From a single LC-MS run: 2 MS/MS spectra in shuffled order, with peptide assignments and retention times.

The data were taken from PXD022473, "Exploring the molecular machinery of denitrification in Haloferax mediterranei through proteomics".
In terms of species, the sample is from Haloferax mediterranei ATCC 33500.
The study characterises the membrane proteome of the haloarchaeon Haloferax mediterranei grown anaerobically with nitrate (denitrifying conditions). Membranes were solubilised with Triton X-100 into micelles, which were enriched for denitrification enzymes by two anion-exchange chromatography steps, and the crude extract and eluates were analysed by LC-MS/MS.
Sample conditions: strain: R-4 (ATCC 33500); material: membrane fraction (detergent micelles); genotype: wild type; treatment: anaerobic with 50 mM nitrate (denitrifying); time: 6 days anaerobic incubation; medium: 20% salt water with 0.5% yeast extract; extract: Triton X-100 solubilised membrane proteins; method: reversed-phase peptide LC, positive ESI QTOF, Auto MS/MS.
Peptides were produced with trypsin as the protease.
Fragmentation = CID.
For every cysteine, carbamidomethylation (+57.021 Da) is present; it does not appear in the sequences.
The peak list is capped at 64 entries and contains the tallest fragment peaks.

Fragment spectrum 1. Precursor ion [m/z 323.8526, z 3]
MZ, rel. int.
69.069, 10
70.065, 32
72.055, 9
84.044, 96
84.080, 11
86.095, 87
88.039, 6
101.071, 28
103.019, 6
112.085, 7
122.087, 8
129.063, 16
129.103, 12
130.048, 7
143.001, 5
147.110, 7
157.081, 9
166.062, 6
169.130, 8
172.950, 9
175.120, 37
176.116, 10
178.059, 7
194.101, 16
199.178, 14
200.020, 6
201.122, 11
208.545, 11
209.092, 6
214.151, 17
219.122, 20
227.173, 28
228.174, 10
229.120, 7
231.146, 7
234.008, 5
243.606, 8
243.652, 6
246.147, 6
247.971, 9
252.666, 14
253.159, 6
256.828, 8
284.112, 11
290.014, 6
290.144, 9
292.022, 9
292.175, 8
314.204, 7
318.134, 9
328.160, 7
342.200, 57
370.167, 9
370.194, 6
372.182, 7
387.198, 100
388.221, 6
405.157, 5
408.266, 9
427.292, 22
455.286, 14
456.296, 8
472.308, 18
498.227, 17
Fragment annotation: 70.065 -> imm. P; 84.044 -> imm. Q-17; 86.095 -> imm. L/I; 88.039 -> imm. D; 101.071 -> imm. Q; 112.085 -> imm. R-17; 175.120 -> y1; 194.101 -> y3(2+); 199.178 -> a2; 227.173 -> b2; 290.144 -> y2; 314.204 -> a3; 342.200 -> b3; 370.167 -> y3-17; 372.182 -> y6(2+); 387.198 -> y3; 455.286 -> b4; 498.227 -> y4-17
ID: ILDLQPDR
Match confidence: secure
Competing matches: nothing close
Elution time: 45.0 minutes

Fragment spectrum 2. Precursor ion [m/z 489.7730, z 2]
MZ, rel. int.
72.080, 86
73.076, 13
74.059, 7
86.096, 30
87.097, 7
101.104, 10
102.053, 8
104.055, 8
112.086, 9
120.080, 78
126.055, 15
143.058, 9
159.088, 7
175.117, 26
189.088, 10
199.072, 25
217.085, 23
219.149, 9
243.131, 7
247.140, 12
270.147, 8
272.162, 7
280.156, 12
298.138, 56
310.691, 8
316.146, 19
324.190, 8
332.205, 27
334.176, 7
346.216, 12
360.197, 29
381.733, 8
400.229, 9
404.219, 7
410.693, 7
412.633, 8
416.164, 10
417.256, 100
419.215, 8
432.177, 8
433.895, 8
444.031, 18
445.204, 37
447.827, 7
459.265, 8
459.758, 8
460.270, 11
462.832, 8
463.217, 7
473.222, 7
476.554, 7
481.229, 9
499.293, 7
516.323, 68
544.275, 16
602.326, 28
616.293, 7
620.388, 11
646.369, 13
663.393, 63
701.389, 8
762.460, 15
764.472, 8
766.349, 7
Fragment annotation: 72.080 -> imm. V; 102.053 -> a1; 112.086 -> imm. R-17; 120.080 -> imm. F; 175.117 -> y1; 189.088 -> a2; 199.072 -> b2-18; 217.085 -> b2; 298.138 -> b3-18; 316.146 -> b3; 332.205 -> y5(2+); 334.176 -> int SVF; 346.216 -> y2; 381.733 -> y6(2+); 400.229 -> y3-17; 417.256 -> y3; 445.204 -> b4-18; 463.217 -> b4; 499.293 -> y4-17; 516.323 -> y4; 544.275 -> b5-18; 646.369 -> y5-17; 663.393 -> y5; 762.460 -> y6
ID: ESVFVAK(carb)R
Match confidence: probable
Competing matches: nothing close
Elution time: 35.0 minutes